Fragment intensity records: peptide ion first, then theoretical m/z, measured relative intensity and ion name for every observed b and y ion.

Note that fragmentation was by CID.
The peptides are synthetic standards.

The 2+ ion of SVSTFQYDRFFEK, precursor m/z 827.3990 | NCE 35
274.140	2	b3
276.155	7	y2
375.187	10	b4
421.214	1	y6^2
423.224	8	y3
522.256	2	b5
566.775	1	y8^2
570.292	9	y4
616.291	1	b10^2
640.309	12	y9^2
650.314	2	b6
689.825	1	b11^2
690.833	26	y10^2
726.393	64	y5
734.349	100	y11^2
754.346	3	b12^2
783.883	6	y12^2
813.378	2	b7
841.420	14	y6
928.405	12	b8
1004.484	37	y7
1084.506	14	b9
1132.542	27	y8
1231.574	14	b10
1279.611	17	y9
1378.643	28	b11
1380.658	7	y10
1467.690	12	y11
1507.685	34	b12

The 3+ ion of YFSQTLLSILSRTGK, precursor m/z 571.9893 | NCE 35
204.134	1	y2
231.145	1	y4^2
274.661	1	y5^2
305.182	1	y3
311.139	10	b2
331.203	1	y6^2
387.745	1	y7^2
398.171	1	b3
431.261	1	y8^2
461.283	1	y4
487.803	1	y9^2
526.230	2	b4
544.345	1	y10^2
548.315	1	y5
594.869	3	y11^2
627.277	1	b5
658.898	4	y12^2
661.399	1	y6
702.414	100	y13^2
705.393	1	b12^2
740.361	1	b6
755.917	1	b13^2
774.483	1	y7
775.949	14	y14^2
784.428	1	b14^2
853.445	1	b7
861.515	1	y8
940.477	1	b8
974.599	1	y9
1053.562	1	b9
1087.683	1	y10
1188.731	1	y11

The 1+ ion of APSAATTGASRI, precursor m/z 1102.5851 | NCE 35
327.166	2	b4
375.235	2	y3
398.203	2	b5
446.272	1	y4
499.251	3	b6
503.294	7	y5
600.299	4	b7
604.341	7	y6
657.320	5	b8
705.389	6	y7
728.357	9	b9
776.426	8	y8
815.389	3	b10
847.463	17	y9
934.495	54	y10
971.490	100	b11
1031.548	5	y11

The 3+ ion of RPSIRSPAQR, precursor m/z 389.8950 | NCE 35
152.092	1	y2^2
171.100	1	b3^2
175.119	19	y1
236.137	13	y4^2
254.161	9	b2
279.653	3	y5^2
303.178	5	y2
305.693	39	b5^2
341.193	8	b3
349.209	24	b6^2
357.704	2	y6^2
374.215	20	y3
397.735	1	b7^2
414.246	3	y7^2
433.254	35	b8^2
454.277	13	b4
457.762	8	y8^2
471.267	46	y4
497.283	69	b9^2
506.288	100	y9^2
558.299	27	y5
610.378	1	b5
697.410	3	b6
794.463	1	b7
827.485	1	y7
865.500	1	b8
993.559	1	b9
1011.569	1	y9

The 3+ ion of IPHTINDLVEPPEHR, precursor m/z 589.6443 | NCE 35
175.119	3	y1
211.144	4	b2
221.114	3	y3^2
225.129	4	b4^2
281.671	4	b5^2
312.178	6	y2
318.167	76	y5^2
348.203	7	b3
396.206	5	b7^2
432.222	13	y7^2
441.220	14	y3
449.251	5	b4
452.748	18	b8^2
488.764	20	y8^2
502.282	30	b9^2
538.273	40	y4
546.278	26	y9^2
566.803	59	b10^2
615.330	5	b11^2
635.326	100	y5
659.841	7	y11^2
710.365	7	y12^2
728.378	17	b13^2
764.369	47	y6
778.894	29	y13^2
791.405	28	b7
827.421	11	y14^2
863.437	12	y7
904.489	27	b8
1003.557	25	b9
1132.600	23	b10

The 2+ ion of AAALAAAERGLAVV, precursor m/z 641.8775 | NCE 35
214.119	1	b3
217.155	4	y2
288.192	6	y3
327.203	1	b4
372.224	1	y7^2
398.240	1	b5
401.276	1	y4
413.233	1	b9^2
441.743	1	b10^2
458.297	2	y5
469.277	1	b6
498.285	9	b11^2
533.804	65	b12^2
535.322	2	y11^2
540.314	2	b7
570.840	1	y12^2
583.338	100	b13^2
606.359	1	y13^2
614.398	1	y6
669.357	1	b8
743.441	2	y7
814.478	2	y8
825.458	5	b9
882.479	2	b10
885.515	2	y9
956.552	1	y10
995.563	28	b11
1066.600	26	b12
1069.636	1	y11
1140.674	1	y12
1165.669	1	b13